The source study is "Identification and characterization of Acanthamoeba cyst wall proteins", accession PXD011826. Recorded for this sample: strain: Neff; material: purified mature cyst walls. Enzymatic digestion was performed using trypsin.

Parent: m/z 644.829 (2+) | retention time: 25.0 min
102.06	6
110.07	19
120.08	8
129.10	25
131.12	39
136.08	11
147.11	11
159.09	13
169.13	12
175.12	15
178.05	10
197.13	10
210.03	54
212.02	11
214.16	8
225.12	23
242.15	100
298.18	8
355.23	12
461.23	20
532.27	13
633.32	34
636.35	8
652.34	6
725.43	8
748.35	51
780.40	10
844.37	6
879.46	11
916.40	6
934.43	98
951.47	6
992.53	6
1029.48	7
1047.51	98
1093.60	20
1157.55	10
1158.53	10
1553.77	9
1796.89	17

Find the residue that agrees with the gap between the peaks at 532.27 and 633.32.
The step is 101.05; threonine (T) has residue mass 101.05 and matches it.

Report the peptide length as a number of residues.
Number of residues: 11.

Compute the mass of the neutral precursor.
The expression (m/z − 1.00728) × 2 evaluates to 1287.643 Da.

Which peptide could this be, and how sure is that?
- LQIWDTAGQEK (prob. 99%)

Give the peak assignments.
147.11 y1, 461.23 y4, 532.27 y5, 633.32 y6, 748.35 y7, 934.43 y8, 1047.51 y9, 242.15 b2, 355.23 b3, 129.10 y1-H2O, 1157.55 y10-H2O, 1158.53 y10-NH3, 225.12 b2-NH3, 214.16 a2, 102.06 imm. E, 159.09 imm. W